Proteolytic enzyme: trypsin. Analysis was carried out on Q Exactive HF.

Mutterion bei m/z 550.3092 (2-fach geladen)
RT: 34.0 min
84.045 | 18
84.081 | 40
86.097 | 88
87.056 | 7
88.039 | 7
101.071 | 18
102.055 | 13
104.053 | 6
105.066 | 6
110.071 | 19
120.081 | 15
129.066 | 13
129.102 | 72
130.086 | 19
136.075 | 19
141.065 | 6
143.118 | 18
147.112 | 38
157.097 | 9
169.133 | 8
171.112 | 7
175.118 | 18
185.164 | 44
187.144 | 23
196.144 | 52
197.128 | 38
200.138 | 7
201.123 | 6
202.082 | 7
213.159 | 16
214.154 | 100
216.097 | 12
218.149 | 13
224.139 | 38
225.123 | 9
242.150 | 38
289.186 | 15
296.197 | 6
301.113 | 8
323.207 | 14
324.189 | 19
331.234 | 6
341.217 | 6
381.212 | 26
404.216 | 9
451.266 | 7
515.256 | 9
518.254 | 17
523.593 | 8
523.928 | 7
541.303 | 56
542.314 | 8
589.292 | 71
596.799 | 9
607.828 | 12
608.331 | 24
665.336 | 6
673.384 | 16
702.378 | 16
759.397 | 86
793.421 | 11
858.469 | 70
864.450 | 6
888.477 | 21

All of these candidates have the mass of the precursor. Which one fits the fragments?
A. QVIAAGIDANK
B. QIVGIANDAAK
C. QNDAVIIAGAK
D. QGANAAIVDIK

QIVGIANDAAK, option B. b and y ions matched in the spectrum: 3 for A, 11 for B, 2 for C and 1 for D.

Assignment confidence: very high
Matched peaks: 147.112 [y1], 218.149 [y2], 289.186 [y3], 404.216 [y4], 518.254 [y5], 589.292 [y6], 702.378 [y7], 759.397 [y8], 858.469 [y9], 242.150 [b2], 341.217 [b3], 129.102 [y1-H2O], 130.086 [y1-NH3], 200.138 [y2-H2O], 201.123 [y2-NH3], 224.139 [b2-H2O], 225.123 [b2-NH3], 323.207 [b3-H2O], 324.189 [b3-NH3], 381.212 [b4-NH3], 793.421 [b8-H2O], 864.450 [b9-H2O], 101.071 [a1], 214.154 [a2], 541.303 [prec-H2O^2], 143.118 [GI-CO internal], 157.097 [VG internal], 171.112 [GI internal], 185.164 [IV-CO internal], 213.159 [IV internal], 301.113 [AND internal], 84.045 [Imm-Q-NH3], 84.081 [Imm-K-NH3], 86.097 [Imm-L/I], 87.056 [Imm-N], 88.039 [Imm-D]